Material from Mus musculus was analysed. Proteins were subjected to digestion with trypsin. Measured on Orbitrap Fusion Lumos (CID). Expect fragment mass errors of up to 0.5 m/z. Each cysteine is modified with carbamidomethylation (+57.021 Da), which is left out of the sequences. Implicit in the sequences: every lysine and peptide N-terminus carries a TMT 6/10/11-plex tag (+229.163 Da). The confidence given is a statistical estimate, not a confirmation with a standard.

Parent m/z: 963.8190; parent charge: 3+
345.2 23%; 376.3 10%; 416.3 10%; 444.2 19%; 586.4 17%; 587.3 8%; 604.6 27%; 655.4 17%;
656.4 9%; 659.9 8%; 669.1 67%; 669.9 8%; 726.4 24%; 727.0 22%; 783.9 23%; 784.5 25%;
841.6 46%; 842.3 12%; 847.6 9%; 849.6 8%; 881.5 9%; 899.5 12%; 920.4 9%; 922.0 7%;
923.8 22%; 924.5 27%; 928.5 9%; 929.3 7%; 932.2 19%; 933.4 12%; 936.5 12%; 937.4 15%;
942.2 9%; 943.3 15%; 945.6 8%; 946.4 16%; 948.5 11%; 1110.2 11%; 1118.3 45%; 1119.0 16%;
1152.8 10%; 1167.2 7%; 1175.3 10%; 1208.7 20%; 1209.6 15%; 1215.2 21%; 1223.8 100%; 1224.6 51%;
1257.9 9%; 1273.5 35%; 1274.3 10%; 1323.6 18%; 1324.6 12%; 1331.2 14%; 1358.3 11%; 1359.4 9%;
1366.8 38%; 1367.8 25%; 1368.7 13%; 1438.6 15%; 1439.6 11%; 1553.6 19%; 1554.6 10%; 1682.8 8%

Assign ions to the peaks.
y1+ +K = 376.3 | y3+ +PL = 586.4 | y5+ +FN = 847.6 | y8++ +GFR = 604.6 | y9++ +E = 669.1 | y10++ +D = 726.4 | y12++ +DD = 841.6 | y14++ +VD = 948.5 | y17++ +PNQ = 1118.3 | y18++ +N = 1175.3 | y19++ +P = 1223.8 | y20++ +V = 1273.5 | b1+ +D = 345.2 | b2+ +V = 444.2 | b4+ +PN = 655.4 | b9+ = 1208.7 | b10+ +D = 1323.6 | b11+ +D = 1438.6 | b12+ +D = 1553.6 | b13+ +E = 1682.8 | b18++ = 1152.8 | b20++ +PL = 1257.9 | y9-H2O++ = 659.9 | b6-NH3+ = 849.6 | a2+ = 416.3 | y11++ or y18+++ = 783.9 | y3+ iso1 = 587.3 | b4+ iso1 = 656.4 | b9+ iso1 = 1209.6 | b10+ iso1 = 1324.6 | b11+ iso1 = 1439.6 | b12+ iso1 = 1554.6

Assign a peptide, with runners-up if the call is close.
DVPNPNQVDDDDEGFRFNPLK
Match confidence: 0.99
Competing matches: none in contention